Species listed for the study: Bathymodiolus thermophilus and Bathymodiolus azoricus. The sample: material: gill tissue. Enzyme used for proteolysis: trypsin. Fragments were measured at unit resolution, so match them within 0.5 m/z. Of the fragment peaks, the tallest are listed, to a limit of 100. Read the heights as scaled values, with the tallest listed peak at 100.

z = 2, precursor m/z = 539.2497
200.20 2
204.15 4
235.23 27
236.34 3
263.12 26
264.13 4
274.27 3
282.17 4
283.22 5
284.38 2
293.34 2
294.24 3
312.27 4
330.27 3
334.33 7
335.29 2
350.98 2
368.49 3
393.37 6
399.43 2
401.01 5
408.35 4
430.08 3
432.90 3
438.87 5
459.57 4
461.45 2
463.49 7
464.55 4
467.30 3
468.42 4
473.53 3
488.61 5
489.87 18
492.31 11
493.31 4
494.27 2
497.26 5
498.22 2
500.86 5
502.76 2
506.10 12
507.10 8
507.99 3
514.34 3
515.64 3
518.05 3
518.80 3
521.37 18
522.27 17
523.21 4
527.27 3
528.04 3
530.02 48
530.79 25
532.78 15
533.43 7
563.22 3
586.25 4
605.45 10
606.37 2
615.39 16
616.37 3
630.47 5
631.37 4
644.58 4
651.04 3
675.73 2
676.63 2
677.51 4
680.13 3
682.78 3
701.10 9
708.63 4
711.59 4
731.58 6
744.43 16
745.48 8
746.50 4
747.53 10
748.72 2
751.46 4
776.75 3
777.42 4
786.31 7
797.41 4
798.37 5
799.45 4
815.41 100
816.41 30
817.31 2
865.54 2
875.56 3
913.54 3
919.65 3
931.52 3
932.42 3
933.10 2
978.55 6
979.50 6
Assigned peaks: 204.15 y2, 514.34 y4, 615.39 y5, 744.43 y6, 815.41 y7, 978.55 y8, 489.87 y8²⁺, 263.12 b2, 334.33 b3, 931.52 b8, 497.26 y4-NH3, 797.41 y7-H2O, 913.54 b8-H2O, 235.23 a2, 530.02 prec-H2O²⁺, 616.37 y5 iso1, 745.48 y6 iso1, 816.41 y7 iso1
Peptide: VYAETM(+15.99)YGK
Estimated confidence: 0.99
Alternatives: nothing close
Mods: oxidation on M6
Precursor mass error: -0.0 ppm
Bond coverage: 7 of 8
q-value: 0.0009
Measured neutral mass: 1076.485 Da
Stretches of unproven order: M6-Y7